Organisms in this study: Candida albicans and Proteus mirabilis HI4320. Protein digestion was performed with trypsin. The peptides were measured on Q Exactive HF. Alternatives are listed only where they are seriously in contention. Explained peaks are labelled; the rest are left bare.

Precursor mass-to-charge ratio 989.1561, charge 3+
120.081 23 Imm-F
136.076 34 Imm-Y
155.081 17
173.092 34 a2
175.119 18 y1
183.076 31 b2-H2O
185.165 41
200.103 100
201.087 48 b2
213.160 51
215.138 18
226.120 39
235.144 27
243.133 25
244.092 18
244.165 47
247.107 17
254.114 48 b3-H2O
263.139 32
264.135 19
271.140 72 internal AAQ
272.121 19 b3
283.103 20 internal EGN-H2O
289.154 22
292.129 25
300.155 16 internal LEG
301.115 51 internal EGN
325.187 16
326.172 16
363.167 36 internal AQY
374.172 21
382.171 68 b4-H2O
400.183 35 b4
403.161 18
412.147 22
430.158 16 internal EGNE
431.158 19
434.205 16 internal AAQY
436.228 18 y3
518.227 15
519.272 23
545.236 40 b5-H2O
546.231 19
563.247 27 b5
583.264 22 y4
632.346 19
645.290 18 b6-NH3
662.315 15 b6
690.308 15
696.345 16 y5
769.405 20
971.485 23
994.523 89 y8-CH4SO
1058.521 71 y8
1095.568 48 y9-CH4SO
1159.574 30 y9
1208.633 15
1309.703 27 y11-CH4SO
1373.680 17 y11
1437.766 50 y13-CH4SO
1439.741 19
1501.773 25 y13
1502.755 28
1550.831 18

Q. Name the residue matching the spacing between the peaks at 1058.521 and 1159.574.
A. Gap of 101.053 observed, consistent with residue mass 101.048 for threonine (T).

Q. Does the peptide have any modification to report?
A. Yes. Modification entry: oxidation on M23.

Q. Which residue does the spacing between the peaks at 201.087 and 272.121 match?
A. gap=71.034; residue=alanine (A); residue mass=71.037

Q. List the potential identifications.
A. EAAQYVLEGNEFLGATITPQHLM[Oxidation]FNR [very high, 99%]

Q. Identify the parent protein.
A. Dihydroorotase (pyrC, B4EYX5, Proteus mirabilis), residues 184 to 209.